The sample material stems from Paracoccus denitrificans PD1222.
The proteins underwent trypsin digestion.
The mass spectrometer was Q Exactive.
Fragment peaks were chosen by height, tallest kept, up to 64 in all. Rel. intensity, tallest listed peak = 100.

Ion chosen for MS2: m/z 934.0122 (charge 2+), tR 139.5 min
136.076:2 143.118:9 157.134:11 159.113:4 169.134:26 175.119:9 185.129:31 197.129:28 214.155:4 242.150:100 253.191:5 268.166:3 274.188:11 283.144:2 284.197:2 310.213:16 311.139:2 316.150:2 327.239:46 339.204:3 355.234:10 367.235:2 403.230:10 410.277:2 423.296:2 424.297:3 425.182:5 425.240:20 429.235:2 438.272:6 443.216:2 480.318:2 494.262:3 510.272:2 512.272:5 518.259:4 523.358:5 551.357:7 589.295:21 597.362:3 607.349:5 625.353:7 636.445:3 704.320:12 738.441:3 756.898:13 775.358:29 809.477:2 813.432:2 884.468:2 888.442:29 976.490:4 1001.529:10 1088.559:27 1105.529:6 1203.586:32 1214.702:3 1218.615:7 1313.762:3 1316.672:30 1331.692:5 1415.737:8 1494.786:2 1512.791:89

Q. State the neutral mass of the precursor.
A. It comes to 1866.010 Da, via (m/z − 1.00728) × 2.

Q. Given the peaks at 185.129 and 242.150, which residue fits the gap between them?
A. The observed gap, 57.021, agrees with the residue mass of glycine (G), 57.021.

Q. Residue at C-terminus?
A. R (arginine).

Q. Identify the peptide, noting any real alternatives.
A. LAGLPVLDSLIADADEVR
Probability correct: 0.99

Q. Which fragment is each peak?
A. b3 (242.150), y14 (1512.791), a4 (327.239), y11 (1203.586), b2 (185.129), y12 (1316.672), y7 (775.358), y8 (888.442), PV internal (197.129), y10 (1088.559), PV-CO internal (169.134), y5 (589.295), PVLD internal (425.240), LPV internal (310.213), y14 2+ (756.898), y6 (704.320), a2 (157.134), y2 (274.188), y3 (403.230), y9 (1001.529), b4 (355.234), y1 (175.119), y13 (1415.737), PVLDSL internal (625.353), b6 (551.357), PVLDS internal (512.272), a6 (523.358), a3 (214.155), y4 (518.259), AGLP internal (339.204), GLP internal (268.166), GLPV internal (367.235), LDSL internal (429.235), LDS internal (316.150), y14-H2O (1494.786), LPVL internal (423.296)